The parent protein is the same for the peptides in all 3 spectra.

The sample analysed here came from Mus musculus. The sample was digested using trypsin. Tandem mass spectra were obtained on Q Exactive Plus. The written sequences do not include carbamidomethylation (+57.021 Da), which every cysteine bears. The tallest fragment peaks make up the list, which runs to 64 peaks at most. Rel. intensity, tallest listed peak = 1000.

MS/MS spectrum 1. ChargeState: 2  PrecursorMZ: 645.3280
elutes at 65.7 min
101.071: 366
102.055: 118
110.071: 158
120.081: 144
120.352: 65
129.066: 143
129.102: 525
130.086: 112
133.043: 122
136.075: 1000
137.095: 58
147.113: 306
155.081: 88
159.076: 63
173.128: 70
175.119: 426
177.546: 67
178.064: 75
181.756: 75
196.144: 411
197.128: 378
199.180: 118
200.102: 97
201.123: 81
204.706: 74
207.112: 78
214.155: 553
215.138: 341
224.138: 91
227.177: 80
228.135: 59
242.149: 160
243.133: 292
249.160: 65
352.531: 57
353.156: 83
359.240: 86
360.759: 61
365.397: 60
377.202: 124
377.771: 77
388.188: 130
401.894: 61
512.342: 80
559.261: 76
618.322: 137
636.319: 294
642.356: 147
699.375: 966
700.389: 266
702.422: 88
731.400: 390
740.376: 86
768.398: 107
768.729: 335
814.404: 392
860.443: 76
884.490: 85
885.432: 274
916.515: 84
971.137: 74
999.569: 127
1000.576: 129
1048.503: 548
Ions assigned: 175.119 y1 +R | 359.240 y3 +AL | 642.356 y6 +PGE | 699.375 y7 +G | 814.404 y8 +D | 885.432 y9 +A | 1048.503 y10 +Y | 242.149 b2 +QI | 224.138 b2-H2O | 388.188 b3-NH3 | 101.071 a1 | 214.155 a2 | 636.319 p-H2O^2 | 155.081 internal-GP | 102.055 imm E | 136.075 imm Y
Top candidate: QIYADGPGEALR - confident, 99%

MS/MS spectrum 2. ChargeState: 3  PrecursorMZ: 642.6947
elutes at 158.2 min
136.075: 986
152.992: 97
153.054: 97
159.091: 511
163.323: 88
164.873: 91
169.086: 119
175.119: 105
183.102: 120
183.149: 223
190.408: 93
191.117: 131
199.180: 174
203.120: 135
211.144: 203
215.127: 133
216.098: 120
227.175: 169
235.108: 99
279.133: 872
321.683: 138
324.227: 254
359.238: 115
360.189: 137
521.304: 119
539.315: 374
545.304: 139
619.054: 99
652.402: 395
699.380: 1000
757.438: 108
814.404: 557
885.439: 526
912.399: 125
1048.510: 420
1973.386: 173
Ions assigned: 175.119 y1 +R | 359.238 y3 +AL | 545.304 y5 +GE | 321.683 y6^2 +P | 699.380 y7 +G | 814.404 y8 +D | 885.439 y9 +A | 1048.510 y10 +Y | 227.175 b2 +LL | 324.227 b3 +P | 199.180 a2 | 183.149 internal-LP-CO | 211.144 internal-LP | 216.098 internal-SQ | 235.108 internal-YA | 539.315 internal-PILSQ | 652.402 internal-PILSQI | 136.075 imm Y
Top candidate: LLPILSQIYADGPGEALR - confident, 99%

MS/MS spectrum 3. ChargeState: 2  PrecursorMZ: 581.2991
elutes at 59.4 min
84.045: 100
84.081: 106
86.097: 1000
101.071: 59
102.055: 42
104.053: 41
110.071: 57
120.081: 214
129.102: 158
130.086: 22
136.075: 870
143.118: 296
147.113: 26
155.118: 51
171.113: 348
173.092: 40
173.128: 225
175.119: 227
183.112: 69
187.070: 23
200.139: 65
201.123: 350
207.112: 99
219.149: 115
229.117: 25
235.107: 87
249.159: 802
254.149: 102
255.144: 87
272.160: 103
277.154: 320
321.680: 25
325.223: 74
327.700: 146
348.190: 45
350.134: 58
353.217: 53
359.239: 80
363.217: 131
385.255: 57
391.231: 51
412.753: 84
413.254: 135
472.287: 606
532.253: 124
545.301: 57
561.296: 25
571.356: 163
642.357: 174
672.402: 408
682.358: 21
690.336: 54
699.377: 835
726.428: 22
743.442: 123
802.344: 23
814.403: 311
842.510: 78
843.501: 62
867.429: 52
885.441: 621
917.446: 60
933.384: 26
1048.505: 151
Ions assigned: 175.119 y1 +R | 359.239 y3 +AL | 545.301 y5 +GE | 642.357 y6 +P | 321.680 y6^2 | 699.377 y7 +G | 814.403 y8 +D | 885.441 y9 +A | 1048.505 y10 +Y | 277.154 b2 +IY | 348.190 b3 +A | 682.358 y7-NH3 | 867.429 y9-H2O | 249.159 a2 | 187.070 internal-AD | 207.112 internal-YA-CO | 235.107 internal-YA | 350.134 internal-YAD | 84.045 imm E-H2O | 86.097 imm L/I | 102.055 imm E | 136.075 imm Y
Top candidate: IYADGPGEALR - confident, 99%

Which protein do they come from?
ATP-dependent RNA helicase DDX3X (Ddx3x, Q62167).

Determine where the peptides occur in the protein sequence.
LLPILSQIYADGPGEALR (235-252), QIYADGPGEALR (241-252), IYADGPGEALR (242-252).

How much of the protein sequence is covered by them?
18 of 662 residues covered (3%).